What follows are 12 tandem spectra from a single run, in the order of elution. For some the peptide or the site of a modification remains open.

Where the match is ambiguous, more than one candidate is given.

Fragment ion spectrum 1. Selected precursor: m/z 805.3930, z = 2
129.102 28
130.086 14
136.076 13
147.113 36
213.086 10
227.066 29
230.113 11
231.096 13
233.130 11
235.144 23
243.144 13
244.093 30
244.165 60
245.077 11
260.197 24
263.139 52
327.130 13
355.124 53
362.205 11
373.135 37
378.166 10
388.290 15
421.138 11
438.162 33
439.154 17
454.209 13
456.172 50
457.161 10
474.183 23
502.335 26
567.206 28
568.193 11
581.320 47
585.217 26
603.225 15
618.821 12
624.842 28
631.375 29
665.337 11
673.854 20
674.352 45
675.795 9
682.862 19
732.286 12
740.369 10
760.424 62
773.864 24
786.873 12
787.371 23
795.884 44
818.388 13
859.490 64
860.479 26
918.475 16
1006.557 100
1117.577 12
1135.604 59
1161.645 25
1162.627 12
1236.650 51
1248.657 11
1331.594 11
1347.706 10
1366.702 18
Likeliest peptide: EDQTEFVEENKIK via the M+1 peak, probability 0.99
PTMs: none; Formula: C69H109N17O27; Share of listed intensity explained: 63%
Annotated peaks:
129.102 28 y1-H2O
130.086 14 y1-NH3
136.076 13 none
147.113 36 y1
213.086 10 int(TE-H2O)
227.066 29 b2-H2O
230.113 11 int(QT)
231.096 13 int(TE)
233.130 11 none
235.144 23 none
243.144 13 int(NK)
244.093 30 int(DQ)
244.165 60 none
245.077 11 b2
260.197 24 y2
263.139 52 none
327.130 13 none
355.124 53 b3-H2O
362.205 11 none
373.135 37 b3
378.166 10 int(TEF)
388.290 15 y3
421.138 11 none
438.162 33 none
439.154 17 none
454.209 13 none
456.172 50 b4-H2O
457.161 10 b4-NH3
474.183 23 b4
502.335 26 y4
567.206 28 none
568.193 11 none
581.320 47 none
585.217 26 b5-H2O
603.225 15 b5
618.821 12 y10++
624.842 28 none
631.375 29 y5
665.337 11 none
673.854 20 y11-H2O++
674.352 45 y11-NH3++
675.795 9 none
682.862 19 y11++
732.286 12 b6-H2O
740.369 10 y12++
760.424 62 y6
773.864 24 none
786.873 12 none
787.371 23 none
795.884 44 precursor-H2O++
818.388 13 none
859.490 64 y7
860.479 26 none
918.475 16 none
1006.557 100 y8
1117.577 12 y9-H2O
1135.604 59 y9
1161.645 25 none
1162.627 12 none
1236.650 51 y10
1248.657 11 none
1331.594 11 none
1347.706 10 none
1366.702 18 none

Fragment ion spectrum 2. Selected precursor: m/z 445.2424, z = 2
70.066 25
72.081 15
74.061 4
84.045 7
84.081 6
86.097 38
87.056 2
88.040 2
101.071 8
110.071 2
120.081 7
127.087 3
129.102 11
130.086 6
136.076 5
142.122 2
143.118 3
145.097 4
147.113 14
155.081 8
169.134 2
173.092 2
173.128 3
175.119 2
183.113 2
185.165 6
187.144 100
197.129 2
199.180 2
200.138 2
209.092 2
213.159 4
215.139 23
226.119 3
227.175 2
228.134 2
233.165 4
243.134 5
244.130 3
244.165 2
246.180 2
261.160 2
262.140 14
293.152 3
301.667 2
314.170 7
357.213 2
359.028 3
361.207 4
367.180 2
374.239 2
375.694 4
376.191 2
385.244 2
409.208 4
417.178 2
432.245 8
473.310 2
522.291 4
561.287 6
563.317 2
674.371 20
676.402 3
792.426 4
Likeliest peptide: PGFDVQVK, probability 0.90
PTMs: none; Formula: C41H64N10O12; Share of listed intensity explained: 28%
Annotated peaks:
70.066 25 imm(P)
72.081 15 imm(V)
74.061 4 none
84.045 7 imm(Q-NH3)
84.081 6 imm(K-NH3)
86.097 38 none
87.056 2 none
88.040 2 imm(D)
101.071 8 imm(Q)
110.071 2 none
120.081 7 imm(F)
127.087 3 a2
129.102 11 y1-H2O
130.086 6 y1-NH3
136.076 5 none
142.122 2 none
143.118 3 none
145.097 4 none
147.113 14 y1
155.081 8 b2
169.134 2 none
173.092 2 none
173.128 3 none
175.119 2 none
183.113 2 none
185.165 6 none
187.144 100 none
197.129 2 none
199.180 2 none
200.138 2 none
209.092 2 none
213.159 4 none
215.139 23 none
226.119 3 none
227.175 2 none
228.134 2 none
233.165 4 none
243.134 5 none
244.130 3 none
244.165 2 none
246.180 2 y2
261.160 2 none
262.140 14 none
293.152 3 none
301.667 2 none
314.170 7 none
357.213 2 y3-NH3
359.028 3 none
361.207 4 none
367.180 2 none
374.239 2 y3
375.694 4 none
376.191 2 none
385.244 2 none
409.208 4 none
417.178 2 b4
432.245 8 none
473.310 2 y4
522.291 4 none
561.287 6 none
563.317 2 none
674.371 20 none
676.402 3 none
792.426 4 y7

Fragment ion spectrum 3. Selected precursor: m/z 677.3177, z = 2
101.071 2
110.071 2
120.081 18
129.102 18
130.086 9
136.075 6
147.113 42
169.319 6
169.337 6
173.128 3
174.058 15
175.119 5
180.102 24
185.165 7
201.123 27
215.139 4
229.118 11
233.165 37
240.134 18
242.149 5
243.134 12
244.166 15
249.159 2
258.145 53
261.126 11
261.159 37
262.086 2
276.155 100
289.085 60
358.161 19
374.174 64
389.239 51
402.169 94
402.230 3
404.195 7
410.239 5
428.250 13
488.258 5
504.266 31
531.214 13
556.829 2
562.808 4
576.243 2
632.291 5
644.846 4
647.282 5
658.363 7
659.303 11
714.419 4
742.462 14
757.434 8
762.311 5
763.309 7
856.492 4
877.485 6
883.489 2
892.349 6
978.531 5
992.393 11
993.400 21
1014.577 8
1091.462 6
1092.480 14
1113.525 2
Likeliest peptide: FLVTEDAGDC(cam)PK via the M+2 peak, probability 0.99
PTMs: carbamidomethylation on C10; Formula: C58H90N14O21S; Share of listed intensity explained: 23%
Annotated peaks:
101.071 2 none
110.071 2 none
120.081 18 imm(F)
129.102 18 y1-H2O
130.086 9 y1-NH3
136.075 6 none
147.113 42 y1
169.319 6 none
169.337 6 none
173.128 3 none
174.058 15 none
175.119 5 none
180.102 24 none
185.165 7 none
201.123 27 none
215.139 4 none
229.118 11 none
233.165 37 a2
240.134 18 none
242.149 5 none
243.134 12 none
244.166 15 y2
249.159 2 none
258.145 53 none
261.126 11 none
261.159 37 b2
262.086 2 none
276.155 100 none
289.085 60 none
358.161 19 none
374.174 64 none
389.239 51 none
402.169 94 none
402.230 3 none
404.195 7 y3
410.239 5 none
428.250 13 none
488.258 5 none
504.266 31 none
531.214 13 none
556.829 2 none
562.808 4 none
576.243 2 y5
632.291 5 none
644.846 4 none
647.282 5 y6
658.363 7 none
659.303 11 none
714.419 4 none
742.462 14 none
757.434 8 none
762.311 5 y7
763.309 7 y7 13C
856.492 4 none
877.485 6 none
883.489 2 none
892.349 6 none
978.531 5 none
992.393 11 y9
993.400 21 y9 13C
1014.577 8 none
1091.462 6 y10
1092.480 14 none
1113.525 2 none

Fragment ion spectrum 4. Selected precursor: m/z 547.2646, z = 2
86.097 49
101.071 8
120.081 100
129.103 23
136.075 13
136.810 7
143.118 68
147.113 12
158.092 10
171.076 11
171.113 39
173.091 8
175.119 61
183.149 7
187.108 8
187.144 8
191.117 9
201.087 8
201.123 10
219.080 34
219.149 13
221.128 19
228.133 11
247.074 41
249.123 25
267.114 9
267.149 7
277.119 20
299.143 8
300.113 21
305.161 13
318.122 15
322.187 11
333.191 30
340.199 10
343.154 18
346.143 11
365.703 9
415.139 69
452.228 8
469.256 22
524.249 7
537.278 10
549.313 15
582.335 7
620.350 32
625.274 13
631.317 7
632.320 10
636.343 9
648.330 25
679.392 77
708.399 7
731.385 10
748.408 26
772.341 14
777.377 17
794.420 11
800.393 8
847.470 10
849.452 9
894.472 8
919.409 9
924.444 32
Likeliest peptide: C(pyrocam)RDPIFFR, probability 0.75
Annotated peaks:
86.097 49 imm(L/I)
101.071 8 none
120.081 100 imm(F)
129.103 23 none
136.075 13 none
136.810 7 none
143.118 68 none
147.113 12 none
158.092 10 y1-NH3
171.076 11 none
171.113 39 none
173.091 8 none
175.119 61 y1
183.149 7 none
187.108 8 none
187.144 8 none
191.117 9 none
201.087 8 none
201.123 10 none
219.080 34 none
219.149 13 none
221.128 19 none
228.133 11 none
247.074 41 none
249.123 25 none
267.114 9 none
267.149 7 none
277.119 20 none
299.143 8 none
300.113 21 b2
305.161 13 y2-NH3
318.122 15 none
322.187 11 y2
333.191 30 none
340.199 10 y5++
343.154 18 none
346.143 11 none
365.703 9 none
415.139 69 b3
452.228 8 y3-NH3
469.256 22 y3
524.249 7 none
537.278 10 none
549.313 15 none
582.335 7 y4
620.350 32 none
625.274 13 b5
631.317 7 none
632.320 10 none
636.343 9 none
648.330 25 none
679.392 77 y5
708.399 7 none
731.385 10 none
748.408 26 none
772.341 14 b6
777.377 17 none
794.420 11 y6
800.393 8 none
847.470 10 none
849.452 9 none
894.472 8 none
919.409 9 b7
924.444 32 none

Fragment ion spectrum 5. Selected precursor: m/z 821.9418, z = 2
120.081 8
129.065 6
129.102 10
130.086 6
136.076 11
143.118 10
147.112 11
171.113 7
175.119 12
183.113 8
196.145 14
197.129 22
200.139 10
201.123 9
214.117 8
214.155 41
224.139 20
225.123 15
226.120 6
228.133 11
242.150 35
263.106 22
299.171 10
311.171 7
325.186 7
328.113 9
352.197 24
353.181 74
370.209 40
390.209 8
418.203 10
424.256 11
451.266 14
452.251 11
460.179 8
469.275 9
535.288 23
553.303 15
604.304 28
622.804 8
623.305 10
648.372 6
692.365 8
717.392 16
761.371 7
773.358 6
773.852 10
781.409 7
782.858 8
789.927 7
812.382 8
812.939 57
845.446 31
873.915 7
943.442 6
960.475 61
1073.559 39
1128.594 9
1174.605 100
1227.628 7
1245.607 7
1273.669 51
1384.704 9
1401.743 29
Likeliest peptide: QLQVTLDQLS(fo)VSQR, probability 0.50; QLQVTLDQLSVS(fo)QR, probability 0.40
Annotated peaks (top candidate):
120.081 8 none
129.065 6 none
129.102 10 none
130.086 6 none
136.076 11 none
143.118 10 none
147.112 11 none
171.113 7 none
175.119 12 y1
183.113 8 int(VT-H2O)
196.145 14 none
197.129 22 none
200.139 10 int(QV-CO)
201.123 9 int(VT)
214.117 8 none
214.155 41 a2
224.139 20 b2-H2O
225.123 15 b2-NH3
226.120 6 none
228.133 11 int(QV)
242.150 35 b2
263.106 22 none
299.171 10 none
311.171 7 none
325.186 7 none
328.113 9 none
352.197 24 b3-H2O
353.181 74 b3-NH3
370.209 40 b3
390.209 8 y3
418.203 10 none
424.256 11 none
451.266 14 b4-H2O
452.251 11 b4-NH3
460.179 8 none
469.275 9 b4
535.288 23 none
553.303 15 b5-NH3
604.304 28 y5
622.804 8 none
623.305 10 none
648.372 6 none
692.365 8 y12-H2O++
717.392 16 y6
761.371 7 none
773.358 6 none
773.852 10 none
781.409 7 b7-NH3
782.858 8 none
789.927 7 none
812.382 8 none
812.939 57 precursor-H2O++
845.446 31 y7
873.915 7 none
943.442 6 y8-NH3
960.475 61 y8
1073.559 39 y9
1128.594 9 none
1174.605 100 y10
1227.628 7 none
1245.607 7 none
1273.669 51 y11
1384.704 9 y12-NH3
1401.743 29 y12

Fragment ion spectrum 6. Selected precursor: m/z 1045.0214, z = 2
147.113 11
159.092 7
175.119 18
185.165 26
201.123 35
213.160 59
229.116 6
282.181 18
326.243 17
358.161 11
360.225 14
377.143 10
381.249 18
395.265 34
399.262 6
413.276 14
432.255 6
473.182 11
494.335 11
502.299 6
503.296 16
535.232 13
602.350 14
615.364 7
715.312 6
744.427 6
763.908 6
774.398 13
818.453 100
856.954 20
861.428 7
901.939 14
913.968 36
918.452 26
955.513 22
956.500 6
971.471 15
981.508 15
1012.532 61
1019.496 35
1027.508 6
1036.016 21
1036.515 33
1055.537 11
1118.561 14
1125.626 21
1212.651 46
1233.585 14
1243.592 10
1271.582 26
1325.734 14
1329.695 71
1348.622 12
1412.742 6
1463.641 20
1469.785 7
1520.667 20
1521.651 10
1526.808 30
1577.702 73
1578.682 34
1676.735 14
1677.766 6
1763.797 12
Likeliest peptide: VLLSVGGN(deam)DDVTGSGDELNVK, probability 0.99
PTMs: deamidation on N8; Formula: C87H145N23O36; Share of listed intensity explained: 44%
Annotated peaks:
147.113 11 y1
159.092 7 none
175.119 18 none
185.165 26 a2
201.123 35 int(LS)
213.160 59 b2
229.116 6 none
282.181 18 none
326.243 17 b3
358.161 11 int(DEL)
360.225 14 y3
377.143 10 none
381.249 18 none
395.265 34 b4-H2O
399.262 6 none
413.276 14 b4
432.255 6 none
473.182 11 none
494.335 11 b5-H2O
502.299 6 none
503.296 16 none
535.232 13 none
602.350 14 y5
615.364 7 none
715.312 6 none
744.427 6 none
763.908 6 none
774.398 13 y7
818.453 100 none
856.954 20 none
861.428 7 y8
901.939 14 none
913.968 36 none
918.452 26 y9
955.513 22 none
956.500 6 none
971.471 15 b10
981.508 15 none
1012.532 61 none
1019.496 35 y10
1027.508 6 none
1036.016 21 precursor-H2O++
1036.515 33 precursor-NH3++
1055.537 11 none
1118.561 14 y11
1125.626 21 none
1212.651 46 none
1233.585 14 y12
1243.592 10 none
1271.582 26 none
1325.734 14 none
1329.695 71 none
1348.622 12 y13
1412.742 6 none
1463.641 20 y14
1469.785 7 none
1520.667 20 y15
1521.651 10 none
1526.808 30 none
1577.702 73 y16
1578.682 34 none
1676.735 14 y17
1677.766 6 none
1763.797 12 y18

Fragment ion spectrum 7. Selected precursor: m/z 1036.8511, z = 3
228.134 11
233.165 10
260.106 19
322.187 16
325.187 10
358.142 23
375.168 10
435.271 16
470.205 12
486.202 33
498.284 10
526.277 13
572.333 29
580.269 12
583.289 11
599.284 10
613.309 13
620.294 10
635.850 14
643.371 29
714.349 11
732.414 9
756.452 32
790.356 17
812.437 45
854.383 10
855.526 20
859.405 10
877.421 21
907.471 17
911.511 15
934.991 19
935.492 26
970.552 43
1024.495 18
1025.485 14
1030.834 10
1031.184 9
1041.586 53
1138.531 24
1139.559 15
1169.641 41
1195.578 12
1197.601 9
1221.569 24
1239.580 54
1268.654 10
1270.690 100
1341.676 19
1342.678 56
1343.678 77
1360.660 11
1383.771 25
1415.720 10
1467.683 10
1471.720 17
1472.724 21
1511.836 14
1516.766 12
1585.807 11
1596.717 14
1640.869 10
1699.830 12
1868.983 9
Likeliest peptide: LFQHSTYFNTPMEQITQADVLAHLFR via the M+1 peak, probability 0.99
PTMs: none; Formula: C142H211N37O40S; Share of listed intensity explained: 69%
Annotated peaks:
228.134 11 none
233.165 10 a2
260.106 19 none
322.187 16 y2
325.187 10 none
358.142 23 int(PME)
375.168 10 none
435.271 16 y3
470.205 12 none
486.202 33 int(PMEQ)
498.284 10 a4
526.277 13 b4
572.333 29 y4
580.269 12 none
583.289 11 none
599.284 10 int(PMEQI)
613.309 13 b5
620.294 10 b10++
635.850 14 y11++
643.371 29 y5
714.349 11 b6
732.414 9 none
756.452 32 y6
790.356 17 b13-NH3++
812.437 45 y14-NH3++
854.383 10 b14-NH3++
855.526 20 y7
859.405 10 b7-H2O
877.421 21 b7
907.471 17 none
911.511 15 none
934.991 19 y16++
935.492 26 y16++ 13C
970.552 43 y8
1024.495 18 b8
1025.485 14 b17-NH3++
1030.834 10 precursor-NH3+++
1031.184 9 none
1041.586 53 y9
1138.531 24 b9
1139.559 15 none
1169.641 41 y10
1195.578 12 none
1197.601 9 y20++
1221.569 24 b10-H2O
1239.580 54 b10
1268.654 10 none
1270.690 100 y11
1341.676 19 none
1342.678 56 none
1343.678 77 none
1360.660 11 none
1383.771 25 y12
1415.720 10 none
1467.683 10 b12
1471.720 17 none
1472.724 21 none
1511.836 14 y13
1516.766 12 none
1585.807 11 none
1596.717 14 b13
1640.869 10 y14
1699.830 12 none
1868.983 9 y16

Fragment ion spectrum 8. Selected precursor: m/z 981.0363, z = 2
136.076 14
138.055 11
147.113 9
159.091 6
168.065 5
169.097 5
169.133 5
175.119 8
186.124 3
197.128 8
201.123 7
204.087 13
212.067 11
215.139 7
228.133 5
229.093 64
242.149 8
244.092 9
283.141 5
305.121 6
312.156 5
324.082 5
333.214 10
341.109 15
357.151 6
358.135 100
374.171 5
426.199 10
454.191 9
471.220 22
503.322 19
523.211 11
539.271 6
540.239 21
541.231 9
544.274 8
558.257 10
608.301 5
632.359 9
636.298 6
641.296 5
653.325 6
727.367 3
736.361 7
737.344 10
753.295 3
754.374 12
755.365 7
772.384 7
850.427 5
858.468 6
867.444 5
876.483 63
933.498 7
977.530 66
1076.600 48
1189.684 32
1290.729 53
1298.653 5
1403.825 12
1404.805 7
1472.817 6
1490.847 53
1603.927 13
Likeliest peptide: NNQ(deam)ISLTLVTPFEGLSVK, probability 0.95
PTMs: deamidation on Q3; Formula: C88H145N21O29; Share of listed intensity explained: 77%
Annotated peaks:
136.076 14 none
138.055 11 none
147.113 9 y1
159.091 6 none
168.065 5 none
169.097 5 none
169.133 5 none
175.119 8 none
186.124 3 none
197.128 8 int(LT-H2O)
201.123 7 int(IS)
204.087 13 none
212.067 11 b2-NH3
215.139 7 int(LT)
228.133 5 none
229.093 64 b2
242.149 8 none
244.092 9 int(NQ(deam))
283.141 5 none
305.121 6 none
312.156 5 none
324.082 5 none
333.214 10 y3
341.109 15 b3-NH3
357.151 6 none
358.135 100 b3
374.171 5 int(PFE)
426.199 10 none
454.191 9 b4-NH3
471.220 22 b4
503.322 19 y5
523.211 11 none
539.271 6 none
540.239 21 b5-H2O
541.231 9 none
544.274 8 int(PFEGL)
558.257 10 b5
608.301 5 none
632.359 9 y6
636.298 6 none
641.296 5 none
653.325 6 b6-H2O
727.367 3 none
736.361 7 none
737.344 10 none
753.295 3 none
754.374 12 b7-H2O
755.365 7 b7-NH3
772.384 7 b7
850.427 5 none
858.468 6 y8-H2O
867.444 5 none
876.483 63 y8
933.498 7 none
977.530 66 y9
1076.600 48 y10
1189.684 32 y11
1290.729 53 y12
1298.653 5 none
1403.825 12 y13
1404.805 7 none
1472.817 6 none
1490.847 53 y14
1603.927 13 y15

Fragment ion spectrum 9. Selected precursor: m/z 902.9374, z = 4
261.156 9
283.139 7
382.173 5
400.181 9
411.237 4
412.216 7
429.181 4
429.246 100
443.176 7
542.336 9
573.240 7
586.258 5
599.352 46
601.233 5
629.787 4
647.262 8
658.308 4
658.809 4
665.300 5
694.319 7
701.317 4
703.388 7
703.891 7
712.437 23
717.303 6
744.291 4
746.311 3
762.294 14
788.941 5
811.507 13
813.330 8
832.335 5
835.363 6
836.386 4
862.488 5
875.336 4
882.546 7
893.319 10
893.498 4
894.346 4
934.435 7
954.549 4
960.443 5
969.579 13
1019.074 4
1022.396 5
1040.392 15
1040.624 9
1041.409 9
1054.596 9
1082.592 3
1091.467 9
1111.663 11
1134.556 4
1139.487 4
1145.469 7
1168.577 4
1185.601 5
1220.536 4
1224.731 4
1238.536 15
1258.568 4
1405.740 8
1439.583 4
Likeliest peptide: VVPTEDGFDMFPSSQWMDANQLAASAVLGIPANK via the M+2 peak, probability 0.65; VVPTEDGFDMFPSSQWMDAN(deam)QLAASAVLGIPANK via the M+1 peak, probability 0.15
Annotated peaks (top candidate):
261.156 9 y2
283.139 7 int(PAN)
382.173 5 none
400.181 9 int(PSSQ)
411.237 4 y4-H2O
412.216 7 y4-NH3
429.181 4 none
429.246 100 y4
443.176 7 int(PTED)
542.336 9 y5
573.240 7 none
586.258 5 none
599.352 46 y6
601.233 5 none
629.787 4 none
647.262 8 none
658.308 4 none
658.809 4 none
665.300 5 none
694.319 7 none
701.317 4 none
703.388 7 none
703.891 7 none
712.437 23 y7
717.303 6 int(PSSQWM)
744.291 4 none
746.311 3 none
762.294 14 none
788.941 5 none
811.507 13 y8
813.330 8 none
832.335 5 none
835.363 6 none
836.386 4 none
862.488 5 none
875.336 4 none
882.546 7 y9
893.319 10 none
893.498 4 none
894.346 4 none
934.435 7 none
954.549 4 none
960.443 5 b9
969.579 13 y10
1019.074 4 none
1022.396 5 none
1040.392 15 none
1040.624 9 y11
1041.409 9 none
1054.596 9 none
1082.592 3 none
1091.467 9 b10
1111.663 11 y12
1134.556 4 none
1139.487 4 none
1145.469 7 none
1168.577 4 none
1185.601 5 none
1220.536 4 b11-H2O
1224.731 4 y13
1238.536 15 b11
1258.568 4 none
1405.740 8 none
1439.583 4 none

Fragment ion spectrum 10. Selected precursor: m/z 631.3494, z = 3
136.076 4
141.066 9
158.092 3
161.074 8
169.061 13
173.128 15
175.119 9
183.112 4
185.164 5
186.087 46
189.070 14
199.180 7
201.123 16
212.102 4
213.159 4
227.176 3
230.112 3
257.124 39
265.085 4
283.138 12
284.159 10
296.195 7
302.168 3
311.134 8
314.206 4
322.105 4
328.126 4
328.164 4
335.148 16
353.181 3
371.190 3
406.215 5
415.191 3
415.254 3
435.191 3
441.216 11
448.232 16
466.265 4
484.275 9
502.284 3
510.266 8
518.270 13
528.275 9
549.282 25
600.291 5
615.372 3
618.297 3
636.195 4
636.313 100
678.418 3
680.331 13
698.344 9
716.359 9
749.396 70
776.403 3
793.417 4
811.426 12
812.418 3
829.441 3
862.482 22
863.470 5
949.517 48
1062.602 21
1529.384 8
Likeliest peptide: ANAASISTIISLLSTLC(cam)R via the M+1 peak, probability 0.99
PTMs: carbamidomethylation on C17; Formula: C80H143N23O27S; Share of listed intensity explained: 76%
Annotated peaks:
136.076 4 none
141.066 9 none
158.092 3 a2
161.074 8 none
169.061 13 b2-NH3
173.128 15 int(SI-CO)
175.119 9 y1
183.112 4 int(SI-H2O)
185.164 5 none
186.087 46 b2
189.070 14 none
199.180 7 int(II-CO)
201.123 16 int(SI)
212.102 4 int(AAS-H2O)
213.159 4 none
227.176 3 int(II)
230.112 3 int(AAS)
257.124 39 b3
265.085 4 none
283.138 12 none
284.159 10 none
296.195 7 int(IIS-H2O)
302.168 3 none
311.134 8 b4-NH3
314.206 4 int(IIS)
322.105 4 none
328.126 4 none
328.164 4 b4
335.148 16 y2
353.181 3 none
371.190 3 none
406.215 5 none
415.191 3 b5
415.254 3 int(ISTI)
435.191 3 none
441.216 11 none
448.232 16 y3
466.265 4 none
484.275 9 none
502.284 3 none
510.266 8 b6-H2O
518.270 13 none
528.275 9 b6
549.282 25 y4
600.291 5 none
615.372 3 none
618.297 3 y5-H2O
636.195 4 none
636.313 100 y5
678.418 3 none
680.331 13 none
698.344 9 b8-H2O
716.359 9 b8
749.396 70 y6
776.403 3 none
793.417 4 none
811.426 12 b9-H2O
812.418 3 b9-NH3
829.441 3 b9
862.482 22 y7
863.470 5 none
949.517 48 y8
1062.602 21 y9
1529.384 8 none

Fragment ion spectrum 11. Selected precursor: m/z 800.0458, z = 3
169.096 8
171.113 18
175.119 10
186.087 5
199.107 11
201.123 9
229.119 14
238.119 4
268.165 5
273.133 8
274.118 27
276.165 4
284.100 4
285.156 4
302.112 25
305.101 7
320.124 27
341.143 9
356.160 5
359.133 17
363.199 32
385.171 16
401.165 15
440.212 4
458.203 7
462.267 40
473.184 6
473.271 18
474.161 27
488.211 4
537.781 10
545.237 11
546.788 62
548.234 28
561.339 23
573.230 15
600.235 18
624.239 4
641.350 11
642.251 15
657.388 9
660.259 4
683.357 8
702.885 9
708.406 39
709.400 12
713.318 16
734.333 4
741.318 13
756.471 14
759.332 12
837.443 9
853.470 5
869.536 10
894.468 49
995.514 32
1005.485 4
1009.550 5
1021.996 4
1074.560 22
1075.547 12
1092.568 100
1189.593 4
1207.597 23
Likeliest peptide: N(deam)WGDVSVFGDLDPTGEFVVSTR, probability 0.98
PTMs: deamidation on N1; Formula: C107H156N26O37; Share of listed intensity explained: 76%
Annotated peaks:
169.096 8 none
171.113 18 int(PT-CO)
175.119 10 y1
186.087 5 none
199.107 11 int(PT)
201.123 9 int(DL-CO)
229.119 14 int(DL)
238.119 4 none
268.165 5 none
273.133 8 none
274.118 27 a2
276.165 4 y2
284.100 4 b2-H2O
285.156 4 none
302.112 25 b2
305.101 7 none
320.124 27 int(FGD)
341.143 9 none
356.160 5 none
359.133 17 b3
363.199 32 y3
385.171 16 int(PTGE)
401.165 15 int(GDLD)
440.212 4 none
458.203 7 int(WGDV)
462.267 40 y4
473.184 6 none
473.271 18 none
474.161 27 b4
488.211 4 none
537.781 10 y10-H2O++
545.237 11 a5
546.788 62 y10++
548.234 28 none
561.339 23 y5
573.230 15 b5
600.235 18 none
624.239 4 none
641.350 11 none
642.251 15 b6-H2O
657.388 9 none
660.259 4 b6
683.357 8 none
702.885 9 none
708.406 39 y6
709.400 12 none
713.318 16 none
734.333 4 none
741.318 13 b7-H2O
756.471 14 none
759.332 12 b7
837.443 9 y7
853.470 5 none
869.536 10 none
894.468 49 y8
995.514 32 y9
1005.485 4 none
1009.550 5 none
1021.996 4 none
1074.560 22 y10-H2O
1075.547 12 y10-NH3
1092.568 100 y10
1189.593 4 y11-H2O
1207.597 23 y11

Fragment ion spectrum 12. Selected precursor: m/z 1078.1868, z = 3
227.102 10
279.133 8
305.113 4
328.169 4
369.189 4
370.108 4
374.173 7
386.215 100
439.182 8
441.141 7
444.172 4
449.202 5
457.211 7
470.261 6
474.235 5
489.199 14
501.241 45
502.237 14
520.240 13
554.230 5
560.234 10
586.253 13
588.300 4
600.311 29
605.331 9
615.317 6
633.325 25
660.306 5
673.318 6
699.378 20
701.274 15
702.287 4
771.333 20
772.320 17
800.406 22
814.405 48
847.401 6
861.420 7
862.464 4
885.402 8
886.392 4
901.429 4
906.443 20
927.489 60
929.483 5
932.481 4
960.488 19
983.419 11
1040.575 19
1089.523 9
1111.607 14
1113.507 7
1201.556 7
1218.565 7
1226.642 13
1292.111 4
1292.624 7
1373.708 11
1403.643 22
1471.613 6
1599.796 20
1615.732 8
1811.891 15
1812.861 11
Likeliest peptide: ALGYDLPMVEEGQP(ox)DPEFDAILDVVDPNR via the M+2 peak, probability 0.85; ALGYDLPM(ox)VEEGQPDPEFDAILDVVDPNR via the M+2 peak, probability 0.15
PTMs: oxidation on P14; Formula: C142H216N34O50S; Share of listed intensity explained: 70%
Annotated peaks (top candidate):
227.102 10 int(PE)
279.133 8 none
305.113 4 none
328.169 4 int(PMV)
369.189 4 y3-NH3
370.108 4 none
374.173 7 int(PEF)
386.215 100 y3
439.182 8 none
441.141 7 none
444.172 4 int(EEGQ)
449.202 5 int(LGYD)
457.211 7 int(DLPM)
470.261 6 none
474.235 5 none
489.199 14 int(MVEE)
501.241 45 y4
502.237 14 none
520.240 13 b5
554.230 5 none
560.234 10 int(PEFDA)
586.253 13 int(PMVEE)
588.300 4 none
600.311 29 y5
605.331 9 a6
615.317 6 b6-H2O
633.325 25 b6
660.306 5 none
673.318 6 int(PEFDAI)
699.378 20 y6
701.274 15 none
702.287 4 none
771.333 20 none
772.320 17 none
800.406 22 y14++
814.405 48 y7
847.401 6 none
861.420 7 b8
862.464 4 none
885.402 8 none
886.392 4 none
901.429 4 none
906.443 20 none
927.489 60 y8
929.483 5 none
932.481 4 none
960.488 19 b9
983.419 11 none
1040.575 19 y9
1089.523 9 b10
1111.607 14 y10
1113.507 7 none
1201.556 7 none
1218.565 7 b11
1226.642 13 y11
1292.111 4 none
1292.624 7 none
1373.708 11 y12
1403.643 22 b13
1471.613 6 none
1599.796 20 y14
1615.732 8 none
1811.891 15 none
1812.861 11 none

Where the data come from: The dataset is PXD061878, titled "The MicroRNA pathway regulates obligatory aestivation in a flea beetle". Sample species: Psylliodes chrysocephalus. Digestion was done with trypsin. Fragment spectra were generated by HCD and measured on Q Exactive.